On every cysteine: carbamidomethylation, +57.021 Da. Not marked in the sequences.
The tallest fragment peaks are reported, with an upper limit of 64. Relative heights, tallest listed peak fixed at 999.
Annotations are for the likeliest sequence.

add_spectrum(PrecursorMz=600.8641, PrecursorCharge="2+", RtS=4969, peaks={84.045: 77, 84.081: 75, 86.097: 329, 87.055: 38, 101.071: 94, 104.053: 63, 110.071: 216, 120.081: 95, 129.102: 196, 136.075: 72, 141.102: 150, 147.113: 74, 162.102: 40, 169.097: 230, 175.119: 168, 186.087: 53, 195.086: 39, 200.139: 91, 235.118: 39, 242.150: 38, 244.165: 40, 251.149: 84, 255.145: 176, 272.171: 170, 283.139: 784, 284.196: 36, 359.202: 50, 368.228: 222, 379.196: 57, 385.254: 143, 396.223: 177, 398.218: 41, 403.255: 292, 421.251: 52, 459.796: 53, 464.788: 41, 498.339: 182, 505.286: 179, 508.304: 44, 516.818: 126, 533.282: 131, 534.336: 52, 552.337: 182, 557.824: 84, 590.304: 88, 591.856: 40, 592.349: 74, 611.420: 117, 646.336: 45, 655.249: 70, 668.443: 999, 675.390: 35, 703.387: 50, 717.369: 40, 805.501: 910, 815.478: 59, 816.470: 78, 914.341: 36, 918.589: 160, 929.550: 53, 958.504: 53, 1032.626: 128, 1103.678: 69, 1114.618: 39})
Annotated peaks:
  86.10 L/I immonium
  87.06 N immonium
  110.07 H immonium
  141.10 a2
  169.10 b2
  175.12 y1
  186.09 internal-AN
  195.09 internal-HG
  251.15 internal-LH
  255.15 a3
  272.17 y2
  283.14 b3
  284.20 internal-GII
  368.23 y3-17
  379.20 b4-17
  385.25 y3
  396.22 b4
  403.26 y7^2
  421.25 internal-LHGI
  459.80 y8^2
  498.34 y4
  505.29 a5
  508.30 y9-17^2
  516.82 y9^2
  533.28 b5
  552.34 y10^2
  590.30 b6
  591.86 precursor-18^2
  592.35 precursor-17^2
  611.42 y5
  668.44 y6
  675.39 a7
  703.39 b7
  805.50 y7
  816.47 b8
  918.59 y8
  929.55 b9
  1032.63 y9
Peptide matches:
- PANLHGIILPR (prob. 99%)
Precursor error: -0.2 ppm; Explained intensity: 81%; Bond coverage: 10 of 10; Organism: Mus musculus; Measured neutral mass: 1199.714 Da; Residues the ladder does not order: none

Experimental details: The sample was prepared from Mus musculus. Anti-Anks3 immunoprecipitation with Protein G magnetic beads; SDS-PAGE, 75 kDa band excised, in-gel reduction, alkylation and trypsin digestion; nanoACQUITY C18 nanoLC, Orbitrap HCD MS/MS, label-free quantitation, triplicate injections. Sample conditions: strain: Pkd1 flox/flox; Pax8rtTA; TetOCre; material: primary kidney cell culture; extract: anti-Anks3 immunoprecipitate, 75 kDa gel band. The protease used was trypsin. Instrument | Q Exactive Plus.